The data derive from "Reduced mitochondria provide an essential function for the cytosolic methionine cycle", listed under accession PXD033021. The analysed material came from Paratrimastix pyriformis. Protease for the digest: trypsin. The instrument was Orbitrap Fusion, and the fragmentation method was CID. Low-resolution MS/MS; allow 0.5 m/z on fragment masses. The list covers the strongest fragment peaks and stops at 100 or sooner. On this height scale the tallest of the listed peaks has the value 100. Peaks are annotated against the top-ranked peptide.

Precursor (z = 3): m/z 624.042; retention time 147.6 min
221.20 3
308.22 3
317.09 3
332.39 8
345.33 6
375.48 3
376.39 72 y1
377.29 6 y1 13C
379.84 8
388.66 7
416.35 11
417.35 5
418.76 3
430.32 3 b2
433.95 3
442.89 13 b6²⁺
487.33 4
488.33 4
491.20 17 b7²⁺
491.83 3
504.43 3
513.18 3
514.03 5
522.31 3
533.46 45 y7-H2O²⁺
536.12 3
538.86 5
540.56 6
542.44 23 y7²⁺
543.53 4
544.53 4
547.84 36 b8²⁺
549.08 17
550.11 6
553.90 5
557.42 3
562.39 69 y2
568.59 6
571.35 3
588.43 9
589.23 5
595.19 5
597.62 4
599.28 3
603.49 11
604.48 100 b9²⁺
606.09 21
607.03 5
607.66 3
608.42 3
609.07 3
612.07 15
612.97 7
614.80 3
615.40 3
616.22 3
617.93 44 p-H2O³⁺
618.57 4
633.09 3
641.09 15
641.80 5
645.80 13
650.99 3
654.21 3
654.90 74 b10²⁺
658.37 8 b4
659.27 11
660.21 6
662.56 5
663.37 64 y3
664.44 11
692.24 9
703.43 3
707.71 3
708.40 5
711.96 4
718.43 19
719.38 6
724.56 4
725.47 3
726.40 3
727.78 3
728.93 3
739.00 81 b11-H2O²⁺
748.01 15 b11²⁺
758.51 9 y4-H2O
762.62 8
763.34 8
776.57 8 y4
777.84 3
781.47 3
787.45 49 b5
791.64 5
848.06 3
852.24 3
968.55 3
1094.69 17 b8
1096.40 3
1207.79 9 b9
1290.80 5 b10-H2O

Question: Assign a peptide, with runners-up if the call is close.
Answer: [TMT6plex]-SILDEPPLLTWK[TMT6plex] [confident, 99%]

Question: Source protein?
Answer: SET domain-containing protein (PAPYR_6478, A0ABQ8UF85), residues 24 to 35.

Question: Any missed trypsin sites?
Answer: None.

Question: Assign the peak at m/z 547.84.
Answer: For m/z 547.84, the assignment is b8²⁺: the first 8 residues (SILDEPPL), charge 2+.

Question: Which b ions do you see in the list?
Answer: b2, b4, b5, b6, b7, b8, b9, b10 and b11.